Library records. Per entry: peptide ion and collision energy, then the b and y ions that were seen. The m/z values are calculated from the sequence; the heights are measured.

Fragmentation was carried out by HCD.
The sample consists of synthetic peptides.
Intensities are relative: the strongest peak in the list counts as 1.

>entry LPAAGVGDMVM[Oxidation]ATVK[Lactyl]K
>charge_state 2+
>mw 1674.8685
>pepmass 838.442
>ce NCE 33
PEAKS
1. 147.1128		0.351 <y1>
2. 211.1441		0.663 <b2>
3. 282.1812		0.469 <b3>
4. 347.2289		1.000 <y2>
5. 410.2398		0.177 <b5>
6. 446.2973		0.172 <y3>
7. 509.3082		0.131 <b6>
8. 547.3450		0.331 <y4>
9. 618.3821		0.240 <y5>
10. 781.8995		0.237 <y15²⁺>
11. 864.4859		0.123 <y7>
12. 995.5264		0.174 <y8>
13. 1167.5748		0.911 <y10>
14. 1323.6647		0.375 <y12>
15. 1394.7018		0.266 <y13>
16. 1465.7389		0.233 <y14>
$$$$

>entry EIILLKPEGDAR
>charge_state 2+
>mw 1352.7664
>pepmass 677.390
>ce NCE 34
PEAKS
1. 175.1190		0.492 <y1>
2. 243.1339		0.691 <b2>
3. 246.1561		0.747 <y2>
4. 356.2180		0.454 <b3>
5. 386.7010		0.056 <y7²⁺>
6. 469.3021		0.221 <b4>
7. 556.3271		0.104 <y10²⁺>
8. 644.2998		1.000 <y6>
9. 772.3948		0.390 <y7>
10. 885.4789		0.570 <y8>
11. 998.5629		0.425 <y9>
12. 1108.6249		0.074 <b10>
13. 1111.6470		0.178 <y10>
$$$$

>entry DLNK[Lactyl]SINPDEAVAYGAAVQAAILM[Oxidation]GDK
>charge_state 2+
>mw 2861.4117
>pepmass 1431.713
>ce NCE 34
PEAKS
1. 147.1128		0.057 <y1>
2. 229.1183		0.278 <b2>
3. 319.1612		0.377 <y3>
4. 343.1612		0.464 <b3>
5. 466.1966		0.483 <y4>
6. 543.2773		1.000 <b4>
7. 579.2807		0.712 <y5>
8. 630.3093		0.295 <b5>
9. 692.3647		0.253 <y6>
10. 743.3934		0.157 <b6>
11. 763.4019		0.301 <y7>
12. 834.4390		0.394 <y8>
13. 857.4363		0.146 <b7>
14. 962.4976		0.408 <y9>
15. 1061.5659		0.235 <y10>
16. 1132.6030		0.288 <y11>
17. 1203.6401		0.112 <y12>
18. 1260.6361		0.439 <y24²⁺>
19. 1260.6616		0.439 <y13>
20. 1423.7250		0.242 <y14>
21. 1494.7621		0.300 <y15>
22. 1793.9102		0.097 <y18>
$$$$

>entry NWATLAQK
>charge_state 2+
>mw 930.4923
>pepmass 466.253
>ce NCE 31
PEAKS
1. 147.1128		0.295 <y1>
2. 275.1714		0.165 <y2>
3. 280.6738		0.002 <y5²⁺>
4. 301.1295		0.276 <b2>
5. 346.2085		0.234 <y3>
6. 372.1666		0.093 <b3>
7. 409.2320		0.040 <y7²⁺>
8. 459.2926		0.157 <y4>
9. 560.3402		0.456 <y5>
10. 631.3774		1.000 <y6>
11. 817.4567		0.080 <y7>
$$$$

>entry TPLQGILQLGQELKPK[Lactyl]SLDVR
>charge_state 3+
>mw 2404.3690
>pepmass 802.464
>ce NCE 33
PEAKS
1. 175.1190		0.192 <y1>
2. 199.1077		0.254 <b2>
3. 274.1874		1.000 <y2>
4. 312.1918		0.169 <b3>
5. 389.2143		0.111 <y3>
6. 395.2269		0.050 <y6²⁺>
7. 440.2504		0.107 <b4>
8. 443.7533		0.036 <y7²⁺>
9. 497.2718		0.038 <b5>
10. 589.3304		0.045 <y5>
11. 610.3559		0.068 <b6>
12. 721.4041		0.073 <y12²⁺>
13. 723.4399		0.072 <b7>
14. 777.9461		0.112 <y13²⁺>
15. 789.4465		0.044 <y6>
16. 841.9754		0.111 <y14²⁺>
17. 851.4985		0.074 <b8>
18. 886.4993		0.863 <y7>
19. 898.5175		0.236 <y15²⁺>
20. 955.0595		0.062 <y16²⁺>
21. 964.5826		0.066 <b9>
22. 983.5702		0.341 <y17²⁺>
23. 1014.5942		0.183 <y8>
24. 1021.6041		0.032 <b10>
25. 1104.1415		0.102 <y19²⁺>
26. 1127.6783		0.125 <y9>
27. 1256.7208		0.118 <y10>
28. 1441.8009		0.184 <y12>
29. 1554.8850		0.086 <y13>
$$$$

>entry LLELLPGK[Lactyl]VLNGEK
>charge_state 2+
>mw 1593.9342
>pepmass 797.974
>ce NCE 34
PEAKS
1. 147.1128		0.044 <y1>
2. 227.1754		0.360 <b2>
3. 333.1768		0.020 <y3>
4. 356.2180		0.550 <b3>
5. 430.2478		0.007 <y7²⁺>
6. 447.2198		0.070 <y4>
7. 469.3021		0.221 <b4>
8. 507.2849		0.112 <y9²⁺>
9. 560.3038		0.116 <y5>
10. 563.8270		0.016 <y10²⁺>
11. 582.3861		0.010 <b5>
12. 659.3723		0.062 <y6>
13. 859.4883		0.021 <y7>
14. 916.5098		0.075 <y8>
15. 1013.5626		1.000 <y9>
16. 1126.6466		0.120 <y10>
17. 1239.7307		0.041 <y11>
18. 1368.7733		0.034 <y12>
$$$$

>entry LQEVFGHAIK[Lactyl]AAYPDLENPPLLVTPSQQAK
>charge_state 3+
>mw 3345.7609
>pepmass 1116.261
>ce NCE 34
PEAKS
1. 147.1128		0.083 <y1>
2. 218.1499		0.055 <y2>
3. 242.1499		0.138 <b2>
4. 346.2085		0.094 <y3>
5. 371.1925		0.149 <b3>
6. 474.2671		0.074 <y4>
7. 561.2991		0.120 <y5>
8. 591.3481		0.037 <y11²⁺>
9. 598.3271		0.143 <b10²⁺>
10. 633.8457		0.058 <b11²⁺>
11. 639.8745		0.661 <y12²⁺>
12. 658.3519		1.000 <y6>
13. 674.3508		0.038 <b6>
14. 759.3995		0.641 <y7>
15. 811.4097		0.202 <b7>
16. 858.4680		0.304 <y8>
17. 882.4468		0.575 <b8>
18. 971.5520		0.241 <y9>
19. 995.5309		0.466 <b9>
20. 1084.6361		0.064 <y10>
21. 1181.6888		0.426 <y11>
22. 1195.6470		0.350 <b10>
23. 1266.6841		0.312 <b11>
24. 1278.7416		0.689 <y12>
25. 1337.7212		0.485 <b12>
26. 1392.7845		0.087 <y13>
27. 1500.7845		0.359 <b13>
28. 1712.8643		0.049 <b15>
$$$$

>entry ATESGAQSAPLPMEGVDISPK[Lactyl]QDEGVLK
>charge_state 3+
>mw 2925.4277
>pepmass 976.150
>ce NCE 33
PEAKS
1. 147.1128		0.116 <y1>
2. 173.0921		0.033 <b2>
3. 260.1969		0.174 <y2>
4. 302.1347		0.020 <b3>
5. 359.2653		0.013 <y3>
6. 416.2867		0.116 <y4>
7. 446.1881		0.043 <b5>
8. 494.7691		0.025 <y8²⁺>
9. 517.2253		0.056 <b6>
10. 543.2955		0.436 <y9²⁺>
11. 545.3293		0.140 <y5>
12. 586.8115		0.148 <y10²⁺>
13. 645.2839		0.081 <b7>
14. 660.3563		0.132 <y6>
15. 732.3159		0.080 <b8>
16. 788.4149		0.149 <y7>
17. 803.3530		0.156 <b9>
18. 900.4058		0.023 <b10>
19. 957.4799		0.135 <y17²⁺>
20. 988.5309		0.125 <y8>
21. 1013.4898		0.215 <b11>
22. 1085.5837		1.000 <y9>
23. 1110.5426		0.019 <b12>
24. 1172.6157		0.832 <y10>
25. 1241.5830		0.031 <b13>
26. 1285.6998		0.187 <y11>
27. 1400.7268		0.337 <y12>
28. 1427.6471		0.030 <b15>
29. 1499.7952		0.027 <y13>
30. 1556.8167		0.082 <y14>
31. 1641.7424		0.021 <b17>
32. 1685.8593		0.023 <y15>
33. 1913.9525		0.029 <y17>
$$$$

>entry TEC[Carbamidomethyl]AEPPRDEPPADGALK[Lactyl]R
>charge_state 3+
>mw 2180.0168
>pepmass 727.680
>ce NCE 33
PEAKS
1. 175.1190		0.075 <y1>
2. 231.0975		0.174 <b2>
3. 375.2350		0.016 <y2>
4. 450.2509		0.043 <y8²⁺>
5. 488.3191		0.013 <y3>
6. 498.7773		0.152 <y9²⁺>
7. 559.3562		0.016 <y4>
8. 616.3777		0.308 <y5>
9. 698.8626		0.040 <y12²⁺>
10. 731.4046		0.091 <y6>
11. 747.3890		0.044 <y13²⁺>
12. 795.9153		1.000 <y14²⁺>
13. 802.4418		0.064 <y7>
14. 860.4366		0.156 <y15²⁺>
15. 895.9552		0.298 <y16²⁺>
16. 899.4945		0.154 <y8>
17. 996.5472		0.162 <y9>
18. 1003.9598		0.078 <b18²⁺>
19. 1125.5898		0.028 <y10>
20. 1240.6168		0.017 <y11>
$$$$

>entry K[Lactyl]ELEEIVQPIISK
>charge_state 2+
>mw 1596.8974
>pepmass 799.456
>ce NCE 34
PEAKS
1. 147.1128		0.063 <y1>
2. 234.1448		0.288 <y2>
3. 330.1660		0.771 <b2>
4. 347.2289		0.234 <y3>
5. 443.2500		0.474 <b3>
6. 460.3130		0.038 <y4>
7. 557.3657		1.000 <y5>
8. 572.2926		0.124 <b4>
9. 626.3452		0.004 <b10²⁺>
10. 685.4243		0.101 <y6>
11. 701.3352		0.136 <b5>
12. 784.4927		0.271 <y7>
13. 814.4193		0.087 <b6>
14. 897.5768		0.204 <y8>
15. 913.4877		0.041 <b7>
16. 1026.6194		0.245 <y9>
17. 1041.5463		0.039 <b8>
18. 1155.6620		0.267 <y10>
19. 1268.7460		0.329 <y11>
20. 1397.7886		0.073 <y12>
$$$$

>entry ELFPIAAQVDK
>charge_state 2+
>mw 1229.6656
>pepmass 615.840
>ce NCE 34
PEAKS
1. 147.1128		0.060 <y1>
2. 243.1339		0.502 <b2>
3. 262.1397		0.071 <y2>
4. 361.2082		0.066 <y3>
5. 390.2024		0.018 <b3>
6. 421.2425		0.333 <y8²⁺>
7. 487.2551		0.014 <b4>
8. 489.2667		0.064 <y4>
9. 494.7767		0.071 <y9²⁺>
10. 560.3038		0.178 <y5>
11. 631.3409		0.519 <y6>
12. 744.4250		0.244 <y7>
13. 841.4778		1.000 <y8>
14. 988.5462		0.171 <y9>
$$$$

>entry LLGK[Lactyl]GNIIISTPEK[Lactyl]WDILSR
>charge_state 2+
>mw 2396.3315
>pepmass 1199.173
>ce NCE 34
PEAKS
1. 175.1190		0.264 <y1>
2. 227.1754		0.127 <b2>
3. 262.1510		0.076 <y2>
4. 375.2350		0.124 <y3>
5. 484.3130		0.103 <b4>
6. 488.3191		0.317 <y4>
7. 603.3461		0.138 <y5>
8. 655.3774		0.228 <b6>
9. 768.4614		0.215 <b7>
10. 789.4254		0.127 <y6>
11. 881.5455		0.084 <b8>
12. 989.5414		0.164 <y7>
13. 1118.5841		0.057 <y8>
14. 1215.6368		0.874 <y9>
15. 1316.6844		0.347 <y10>
16. 1403.7166		0.974 <y11>
17. 1516.8005		1.000 <y12>
18. 1629.8846		0.696 <y13>
19. 1742.9688		0.107 <y14>
20. 1914.0331		0.123 <y16>
$$$$